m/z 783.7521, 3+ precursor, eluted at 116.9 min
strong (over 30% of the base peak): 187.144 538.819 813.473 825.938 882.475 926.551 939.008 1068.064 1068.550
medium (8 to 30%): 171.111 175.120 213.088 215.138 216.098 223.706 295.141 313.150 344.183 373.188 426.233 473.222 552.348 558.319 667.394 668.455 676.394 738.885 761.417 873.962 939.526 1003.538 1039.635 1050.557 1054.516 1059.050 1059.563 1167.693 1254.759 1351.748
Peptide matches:
1. TIEELLEQTTDHRDGLPLLR, probability 90%
Molecular formula: C101H169N29O35 | Monoisotopic mass: 2348.2336 Da | Error: +0.4 ppm | Intensity explained: 53% | Backbone bonds with an ion: 9 of 19 | Order not fixed by the main ion series: T1-I2, Q8-D11, H12-D14, G15-L19
Annotation: {"y1": 175.120, "y6": 668.455, "y9(2+)": 538.819, "y13(2+)": 761.417, "y14(2+)": 825.938, "y15(2+)": 882.475, "y16(2+)": 939.008, "y17(2+)": 1003.538, "y18(2+)": 1068.064, "b2": 215.138, "b3": 344.183, "b4": 473.222, "y15-17(2+)": 873.962, "y18-18(2+)": 1059.050, "y18-17(2+)": 1059.563, "a2": 187.144, "GL internal": 171.111}

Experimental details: Origin (species): Mus musculus. Proteins were proteolysed with trypsin. Instrument and fragmentation method: Orbitrap Exploris 480, HCD.